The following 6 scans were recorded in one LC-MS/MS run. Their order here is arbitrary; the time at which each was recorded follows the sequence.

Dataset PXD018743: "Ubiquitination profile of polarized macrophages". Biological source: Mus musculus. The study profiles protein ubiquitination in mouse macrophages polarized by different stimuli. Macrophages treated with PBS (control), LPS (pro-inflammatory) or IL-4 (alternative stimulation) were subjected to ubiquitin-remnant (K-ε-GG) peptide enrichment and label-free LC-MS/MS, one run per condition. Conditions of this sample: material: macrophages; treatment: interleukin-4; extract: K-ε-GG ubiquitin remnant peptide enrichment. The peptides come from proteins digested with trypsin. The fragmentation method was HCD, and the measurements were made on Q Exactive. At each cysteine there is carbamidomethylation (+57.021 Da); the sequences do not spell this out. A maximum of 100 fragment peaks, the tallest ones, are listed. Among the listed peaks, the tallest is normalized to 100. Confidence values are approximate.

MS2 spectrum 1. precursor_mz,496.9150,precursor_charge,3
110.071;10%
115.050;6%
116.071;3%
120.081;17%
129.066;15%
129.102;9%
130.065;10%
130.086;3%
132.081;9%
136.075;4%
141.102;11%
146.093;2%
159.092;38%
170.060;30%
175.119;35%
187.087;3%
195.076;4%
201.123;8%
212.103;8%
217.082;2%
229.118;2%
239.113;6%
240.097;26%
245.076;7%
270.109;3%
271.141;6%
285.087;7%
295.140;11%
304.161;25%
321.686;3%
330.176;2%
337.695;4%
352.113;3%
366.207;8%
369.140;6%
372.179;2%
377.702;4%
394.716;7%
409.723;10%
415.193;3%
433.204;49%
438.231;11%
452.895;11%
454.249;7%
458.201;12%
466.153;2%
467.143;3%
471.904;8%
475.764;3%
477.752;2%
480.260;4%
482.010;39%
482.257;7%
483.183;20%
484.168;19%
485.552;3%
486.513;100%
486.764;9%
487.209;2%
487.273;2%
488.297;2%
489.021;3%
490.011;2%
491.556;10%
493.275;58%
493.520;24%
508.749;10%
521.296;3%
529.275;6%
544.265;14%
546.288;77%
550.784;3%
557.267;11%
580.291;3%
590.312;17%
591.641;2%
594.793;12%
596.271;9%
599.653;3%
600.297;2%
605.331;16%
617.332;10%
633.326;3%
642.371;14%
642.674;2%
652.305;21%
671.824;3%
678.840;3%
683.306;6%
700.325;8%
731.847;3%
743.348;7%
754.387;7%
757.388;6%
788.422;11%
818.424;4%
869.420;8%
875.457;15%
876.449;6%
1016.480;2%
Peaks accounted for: 175.119 (y_1); 304.161 (y_2); 433.204 (y_3); 546.288 (y_4); 788.422 (y_5); 394.716 (y_5^2); 875.457 (y_6); 438.231 (y_6^2); 415.193 (y_3-H2O); 239.113 (b_2-H2O); 240.097 (b_2-NH3); 369.140 (b_3-NH3); 483.183 (b_4-H2O); 484.168 (b_4-NH3); 596.271 (b_5-H2O); 372.179 (LEE internal)
First choice: QQEDISK(+114.04)LEER (0.99)
RT (min): 36.5

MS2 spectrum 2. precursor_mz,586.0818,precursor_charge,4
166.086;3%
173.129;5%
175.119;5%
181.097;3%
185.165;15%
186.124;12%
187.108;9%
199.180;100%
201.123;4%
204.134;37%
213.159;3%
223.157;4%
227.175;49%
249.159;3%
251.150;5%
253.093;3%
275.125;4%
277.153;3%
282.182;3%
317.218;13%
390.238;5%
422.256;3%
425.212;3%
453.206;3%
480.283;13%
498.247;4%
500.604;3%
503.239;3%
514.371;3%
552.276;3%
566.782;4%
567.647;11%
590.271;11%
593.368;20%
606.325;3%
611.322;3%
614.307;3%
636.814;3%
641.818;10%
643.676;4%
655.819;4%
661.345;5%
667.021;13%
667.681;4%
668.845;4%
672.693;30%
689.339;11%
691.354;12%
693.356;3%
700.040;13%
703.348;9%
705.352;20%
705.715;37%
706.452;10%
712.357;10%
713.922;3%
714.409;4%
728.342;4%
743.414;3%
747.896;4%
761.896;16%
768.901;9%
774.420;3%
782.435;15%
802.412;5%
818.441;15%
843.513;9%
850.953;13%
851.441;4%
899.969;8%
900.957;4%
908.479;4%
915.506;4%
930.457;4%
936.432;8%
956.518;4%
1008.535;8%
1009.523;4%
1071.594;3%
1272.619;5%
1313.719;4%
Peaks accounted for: 204.134 (y_2); 317.218 (y_3); 480.283 (y_4); 593.368 (y_5); 706.452 (y_6); 843.513 (y_7); 422.256 (y_7^2); 1071.594 (y_9); 1313.719 (y_11); 782.435 (y_13^2); 567.647 (y_14^3); 908.479 (y_15^2); 643.676 (y_16^3); 1008.535 (y_17^2); 672.693 (y_17^3); 705.715 (y_18^3); 743.414 (y_19^3); 227.175 (b_2); 915.506 (b_8); 818.441 (b_14^2); 186.124 (y_2-H2O); 187.108 (y_2-NH3); 899.969 (y_15-NH3^2); 956.518 (y_16-NH3^2); 199.180 (a_2); 173.129 (SL-CO internal); 185.165 (LV-CO internal); 201.123 (SL internal); 213.159 (LV internal); 223.157 (HI-CO internal); 249.159 (LY-CO internal); 251.150 (HI internal); 253.093 (DH internal); 275.125 (HH internal); 277.153 (LY internal); 390.238 (ILY internal); 453.206 (SLDH internal); 503.239 (LDHH internal)
First choice: LLVSLDHHIIENNHILYLGK (0.99)
RT (min): 63.2

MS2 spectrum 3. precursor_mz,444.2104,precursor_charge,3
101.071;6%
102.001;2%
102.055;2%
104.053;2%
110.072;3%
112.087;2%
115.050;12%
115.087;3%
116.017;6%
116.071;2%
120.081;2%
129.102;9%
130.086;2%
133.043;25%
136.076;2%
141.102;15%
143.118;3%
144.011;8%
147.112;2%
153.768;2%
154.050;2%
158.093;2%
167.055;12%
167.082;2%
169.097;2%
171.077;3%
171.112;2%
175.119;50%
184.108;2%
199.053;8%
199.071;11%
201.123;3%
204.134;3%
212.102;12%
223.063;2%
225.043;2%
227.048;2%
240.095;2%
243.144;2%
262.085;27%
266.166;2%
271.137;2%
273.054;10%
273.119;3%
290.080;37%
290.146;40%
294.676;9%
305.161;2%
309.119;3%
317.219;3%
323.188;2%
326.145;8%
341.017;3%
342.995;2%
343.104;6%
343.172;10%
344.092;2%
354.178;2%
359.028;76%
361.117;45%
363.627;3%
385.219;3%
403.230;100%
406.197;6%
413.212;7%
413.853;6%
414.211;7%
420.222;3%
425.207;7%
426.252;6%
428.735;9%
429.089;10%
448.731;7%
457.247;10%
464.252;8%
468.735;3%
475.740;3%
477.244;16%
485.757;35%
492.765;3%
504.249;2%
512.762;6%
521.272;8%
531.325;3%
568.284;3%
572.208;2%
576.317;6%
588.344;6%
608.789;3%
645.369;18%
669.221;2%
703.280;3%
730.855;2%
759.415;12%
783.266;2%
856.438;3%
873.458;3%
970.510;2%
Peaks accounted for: 175.119 (y_1); 290.146 (y_2); 403.230 (y_3); 645.369 (y_4); 323.188 (y_4^2); 759.415 (y_5); 873.458 (y_6); 970.510 (y_7); 485.757 (y_7^2); 521.272 (y_8^2); 290.080 (b_2); 361.117 (b_3); 572.208 (b_5); 158.093 (y_1-NH3); 273.119 (y_2-NH3); 385.219 (y_3-H2O); 477.244 (y_7-NH3^2); 512.762 (y_8-NH3^2); 343.104 (b_3-H2O); 133.043 (a_1); 262.085 (a_2); 141.102 (AP-CO internal); 169.097 (AP internal); 184.108 (PN-CO internal); 212.102 (PN internal); 326.145 (PNN internal); 568.284 (PNNK(+114.04) internal); 102.055 (immonium E); 112.087 (immonium R-NH3)
First choice: CEAPNNK(+114.04)LDR (0.99)
RT (min): 23.2

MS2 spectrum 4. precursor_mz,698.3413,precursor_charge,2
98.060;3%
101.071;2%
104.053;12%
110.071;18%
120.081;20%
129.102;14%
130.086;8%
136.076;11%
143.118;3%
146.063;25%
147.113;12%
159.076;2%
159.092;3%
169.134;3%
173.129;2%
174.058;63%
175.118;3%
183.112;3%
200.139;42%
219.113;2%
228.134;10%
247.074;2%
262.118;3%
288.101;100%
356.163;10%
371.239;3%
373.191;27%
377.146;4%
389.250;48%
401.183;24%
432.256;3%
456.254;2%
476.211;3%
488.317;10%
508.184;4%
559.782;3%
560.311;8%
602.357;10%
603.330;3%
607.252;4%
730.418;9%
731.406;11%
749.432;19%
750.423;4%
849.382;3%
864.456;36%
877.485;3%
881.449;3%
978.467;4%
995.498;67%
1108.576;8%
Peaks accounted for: 147.113 (y_1); 389.250 (y_2); 488.317 (y_3); 602.357 (y_4); 749.432 (y_5); 864.456 (y_6); 995.498 (y_7); 1108.576 (y_8); 174.058 (b_1); 288.101 (b_2); 401.183 (b_3); 129.102 (y_1-H2O); 130.086 (y_1-NH3); 371.239 (y_2-H2O); 978.467 (y_7-NH3); 146.063 (a_1); 373.191 (a_3); 200.139 (NI-CO internal); 228.134 (NI internal); 247.074 (MD internal); 262.118 (FN internal); 377.146 (DFN internal); 456.254 (NVK(+114.04) internal); 476.211 (DFNV internal); 508.184 (MDFN internal); 104.053 (immonium M); 120.081 (immonium F)
First choice: (+42.01)-MNIMDFNVK(+114.04)K (0.99)
RT (min): 69.2

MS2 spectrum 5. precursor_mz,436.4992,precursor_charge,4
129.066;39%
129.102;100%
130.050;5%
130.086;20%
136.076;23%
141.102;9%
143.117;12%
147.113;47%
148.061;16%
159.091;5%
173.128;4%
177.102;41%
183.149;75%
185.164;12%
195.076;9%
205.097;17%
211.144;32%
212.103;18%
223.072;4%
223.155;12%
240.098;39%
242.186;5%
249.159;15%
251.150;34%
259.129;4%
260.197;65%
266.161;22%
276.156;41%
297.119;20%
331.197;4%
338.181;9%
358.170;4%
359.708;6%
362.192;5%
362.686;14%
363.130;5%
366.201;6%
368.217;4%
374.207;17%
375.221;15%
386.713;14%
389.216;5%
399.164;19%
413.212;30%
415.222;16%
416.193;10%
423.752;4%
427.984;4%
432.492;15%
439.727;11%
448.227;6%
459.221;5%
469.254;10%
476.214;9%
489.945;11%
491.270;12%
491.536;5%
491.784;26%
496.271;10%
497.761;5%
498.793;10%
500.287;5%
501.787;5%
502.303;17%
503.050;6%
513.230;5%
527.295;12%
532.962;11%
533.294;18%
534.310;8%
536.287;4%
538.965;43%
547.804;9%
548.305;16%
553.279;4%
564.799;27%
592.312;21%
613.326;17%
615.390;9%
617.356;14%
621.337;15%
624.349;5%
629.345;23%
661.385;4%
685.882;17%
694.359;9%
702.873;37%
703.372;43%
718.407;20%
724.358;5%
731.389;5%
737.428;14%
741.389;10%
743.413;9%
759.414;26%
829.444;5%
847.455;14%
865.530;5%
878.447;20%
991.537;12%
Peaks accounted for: 148.061 (y_1); 276.156 (y_2); 413.212 (y_3); 613.326 (y_5); 741.389 (y_6); 878.447 (y_7); 439.727 (y_7^2); 991.537 (y_8); 496.271 (y_8^2); 564.799 (y_9^2); 621.337 (y_10^2); 702.873 (y_11^2); 759.414 (y_12^2); 538.965 (y_13^3); 502.303 (b_4); 615.390 (b_5); 865.530 (b_7); 489.945 (b_12^3); 130.050 (y_1-H2O); 259.129 (y_2-NH3); 724.358 (y_6-NH3); 362.192 (y_6-H2O^2); 362.686 (y_6-NH3^2); 694.359 (y_11-NH3^2); 368.217 (b_6-NH3^2); 338.181 (SLH internal); 374.207 (PLY internal); 527.295 (LYLH internal); 624.349 (PLYLH internal); 136.076 (immonium Y); 703.372 (y_11^2 M+1)
First choice: KPLYLHLHQSLHKE (0.99)
RT (min): 32.7

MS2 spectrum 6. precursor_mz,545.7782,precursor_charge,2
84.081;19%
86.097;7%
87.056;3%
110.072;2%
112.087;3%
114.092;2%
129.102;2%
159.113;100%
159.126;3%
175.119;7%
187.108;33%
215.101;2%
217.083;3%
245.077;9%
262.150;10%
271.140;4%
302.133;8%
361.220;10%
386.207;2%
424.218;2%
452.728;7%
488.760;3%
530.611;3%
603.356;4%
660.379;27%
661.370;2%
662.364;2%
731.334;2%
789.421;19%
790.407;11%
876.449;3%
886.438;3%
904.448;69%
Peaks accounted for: 175.119 (y_1); 262.150 (y_2); 361.220 (y_3); 603.356 (y_4); 660.379 (y_5); 789.421 (y_6); 904.448 (y_7); 452.728 (y_7^2); 187.108 (b_2); 302.133 (b_3); 386.207 (y_6-H2O^2); 886.438 (y_7-H2O); 159.113 (a_2); 215.101 (VD internal); 217.083 (DE-CO internal); 245.077 (DE internal); 112.087 (immonium R-NH3)
First choice: SVDEGK(+114.04)VSR (0.99)
RT (min): 19.1